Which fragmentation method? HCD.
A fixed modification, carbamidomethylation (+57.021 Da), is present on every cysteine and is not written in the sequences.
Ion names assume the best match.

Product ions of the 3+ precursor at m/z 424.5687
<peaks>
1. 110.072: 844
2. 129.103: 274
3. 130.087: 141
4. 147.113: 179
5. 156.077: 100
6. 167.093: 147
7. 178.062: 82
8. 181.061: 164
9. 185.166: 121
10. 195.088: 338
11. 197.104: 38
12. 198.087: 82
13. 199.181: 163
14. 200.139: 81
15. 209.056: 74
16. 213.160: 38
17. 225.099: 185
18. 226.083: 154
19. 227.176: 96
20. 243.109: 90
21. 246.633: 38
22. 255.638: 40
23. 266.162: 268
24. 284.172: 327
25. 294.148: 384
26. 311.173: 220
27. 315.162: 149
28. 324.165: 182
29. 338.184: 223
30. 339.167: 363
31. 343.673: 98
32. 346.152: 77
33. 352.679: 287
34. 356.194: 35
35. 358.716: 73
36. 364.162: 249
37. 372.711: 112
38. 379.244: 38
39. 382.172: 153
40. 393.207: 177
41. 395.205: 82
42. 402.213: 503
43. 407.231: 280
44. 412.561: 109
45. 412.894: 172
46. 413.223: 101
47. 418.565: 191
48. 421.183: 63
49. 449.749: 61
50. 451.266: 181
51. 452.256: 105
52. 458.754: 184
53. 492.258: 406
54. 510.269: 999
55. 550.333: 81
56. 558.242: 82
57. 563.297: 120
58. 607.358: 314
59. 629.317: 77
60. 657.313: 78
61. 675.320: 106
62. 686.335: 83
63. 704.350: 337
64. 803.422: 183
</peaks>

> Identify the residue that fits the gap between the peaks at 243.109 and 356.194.
The residue mass of leucine or isoleucine (L/I) is 113.084, which matches the gap of 113.085.

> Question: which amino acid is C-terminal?
Residue: lysine (K).

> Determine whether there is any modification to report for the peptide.
Negative.

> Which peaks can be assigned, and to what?
147.113 [y_1]; 284.172 [y_2]; 510.269 [y_4]; 255.638 [y_4(2+)]; 324.165 [y_5(2+)]; 704.350 [y_6]; 352.679 [y_6(2+)]; 803.422 [y_7]; 402.213 [y_7(2+)]; 458.754 [y_8(2+)]; 243.109 [b_2]; 356.194 [b_3]; 563.297 [b_10(2+)]; 129.103 [y_1-H2O]; 130.087 [y_1-NH3]; 266.162 [y_2-H2O]; 395.205 [y_3-H2O]; 492.258 [y_4-H2O]; 246.633 [y_4-H2O(2+)]; 629.317 [y_5-H2O]; 315.162 [y_5-H2O(2+)]; 686.335 [y_6-H2O]; 343.673 [y_6-H2O(2+)]; 393.207 [y_7-H2O(2+)]; 449.749 [y_8-H2O(2+)]; 225.099 [b_2-H2O]; 226.083 [b_2-NH3]; 338.184 [b_3-H2O]; 339.167 [b_3-NH3]; 451.266 [b_4-H2O]; 452.256 [b_4-NH3]; 550.333 [b_5-H2O]; 607.358 [b_6-H2O]; 372.711 [b_7-H2O(2+)]; 418.565 [p-H2O(3+)]; 167.093 [internal GH-CO]; 185.166 [internal LV-CO]; 195.088 [internal GH]; 199.181 [internal LL-CO]; 213.160 [internal LV]; 227.176 [internal LL]; 346.152 [internal HPE-H2O]; 364.162 [internal HPE]; 421.183 [internal GHPE]; 110.072 [H immonium]

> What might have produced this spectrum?
QNLLVGHPEHK
ID confidence: 99%